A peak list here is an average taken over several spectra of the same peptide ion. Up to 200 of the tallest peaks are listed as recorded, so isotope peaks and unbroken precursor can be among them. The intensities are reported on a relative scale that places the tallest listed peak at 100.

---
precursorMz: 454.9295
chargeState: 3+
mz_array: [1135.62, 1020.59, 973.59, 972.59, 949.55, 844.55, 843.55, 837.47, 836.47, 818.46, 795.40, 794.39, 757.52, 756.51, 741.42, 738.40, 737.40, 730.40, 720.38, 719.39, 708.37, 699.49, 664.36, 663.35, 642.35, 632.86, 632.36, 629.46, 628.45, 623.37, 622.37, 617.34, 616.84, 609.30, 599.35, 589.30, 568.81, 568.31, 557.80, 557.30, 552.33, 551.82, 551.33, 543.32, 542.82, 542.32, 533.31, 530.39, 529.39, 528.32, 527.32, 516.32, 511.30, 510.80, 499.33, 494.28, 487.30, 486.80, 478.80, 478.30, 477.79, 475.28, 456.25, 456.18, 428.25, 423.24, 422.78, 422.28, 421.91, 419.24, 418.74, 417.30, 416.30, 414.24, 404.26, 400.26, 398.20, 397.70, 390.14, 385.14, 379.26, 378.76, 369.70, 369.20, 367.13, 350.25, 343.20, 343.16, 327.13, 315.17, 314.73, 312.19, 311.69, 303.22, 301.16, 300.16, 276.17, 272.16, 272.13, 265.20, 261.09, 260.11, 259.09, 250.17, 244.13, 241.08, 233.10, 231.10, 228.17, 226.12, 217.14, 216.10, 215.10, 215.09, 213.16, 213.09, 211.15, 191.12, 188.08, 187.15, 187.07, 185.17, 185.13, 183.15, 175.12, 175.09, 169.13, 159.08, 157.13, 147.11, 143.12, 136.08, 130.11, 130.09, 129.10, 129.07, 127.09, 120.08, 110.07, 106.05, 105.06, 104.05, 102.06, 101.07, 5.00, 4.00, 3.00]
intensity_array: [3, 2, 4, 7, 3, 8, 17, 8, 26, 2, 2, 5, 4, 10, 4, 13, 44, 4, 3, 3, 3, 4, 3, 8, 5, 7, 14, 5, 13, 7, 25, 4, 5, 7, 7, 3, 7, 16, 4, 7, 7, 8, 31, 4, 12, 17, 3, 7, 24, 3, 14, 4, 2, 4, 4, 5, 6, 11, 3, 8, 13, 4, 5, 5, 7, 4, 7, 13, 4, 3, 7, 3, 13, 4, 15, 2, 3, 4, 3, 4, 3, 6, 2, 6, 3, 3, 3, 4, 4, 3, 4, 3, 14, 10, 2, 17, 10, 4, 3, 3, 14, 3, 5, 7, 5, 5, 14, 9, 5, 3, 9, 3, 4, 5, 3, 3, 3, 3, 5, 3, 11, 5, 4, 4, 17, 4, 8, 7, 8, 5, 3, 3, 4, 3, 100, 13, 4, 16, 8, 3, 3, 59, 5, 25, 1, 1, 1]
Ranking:
1. VKDAIVDAFTRK - 99%
PTMs: none
Chemical formula: C61H103N17O18
Calculated mass: 1361.7667 Da
Matched intensity: 43%
Backbone bonds with an ion: 11 of 11
From protein: Ribosomal RNA large subunit methyltransferase K/L (rlmL, P75864)
Residues: 112-123
Species: Escherichia coli
Assignments:
| m/z | ion |
|---|---|
| 129.10 | y(1)-18 |
| 737.40 | y(6) |
| 551.33 | y(4) |
| 836.47 | y(7) |
| 622.37 | y(5) |
| 300.16 | internal DAI |
| 568.31 | y(10)^2+ |
| 120.08 | imm F |
| 404.26 | y(3) |
| 311.69 | y(5)^2+ |
| 527.32 | b(5) |
| 632.36 | y(11)^2+ |
| 738.40 | y(6) 13C |
| 303.22 | y(2) |
| 276.17 | y(4)^2+ |
| 837.47 | y(7) 13C |
| 568.81 | y(10)^2+ 13C |
| 632.86 | y(11)^2+ 13C |
| 623.37 | y(5) 13C |
| 418.74 | y(7)^2+ |
| 428.25 | internal KDAI |
| 552.33 | y(4) 13C |
| 369.20 | y(6)^2+ |
| 147.11 | y(1) |
| 228.17 | b(2) |
| 499.33 | a(5) |
| 475.28 | y(8)^2+ |
| 421.91 | y(11)^3+ |
| 130.11 | y(1)-18 13C |
| 414.24 | b(4) |
| 741.42 | b(7) |
| 510.80 | y(9)^2+ |
| 312.19 | y(5)^2+ 13C |
| 343.20 | b(3) |
| 949.55 | y(8) |
| 130.09 | y(1)-17 |
| 528.32 | b(5) 13C |
| 315.17 | internal KDA |
| 719.39 | y(6)-18 |
| 419.24 | y(7)^2+ 13C |
| 211.15 | b(2)-17 |
| 720.38 | y(6)-17 |
| 1135.62 | y(10) |
| 818.46 | y(7)-18 |
| 511.30 | y(9)^2+ 13C |
| 1020.59 | y(9) |
| 301.16 | internal DAI 13C |
| 369.70 | y(6)^2+ 13C |

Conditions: Material from Escherichia coli was analysed. How were the ions fragmented? By HCD.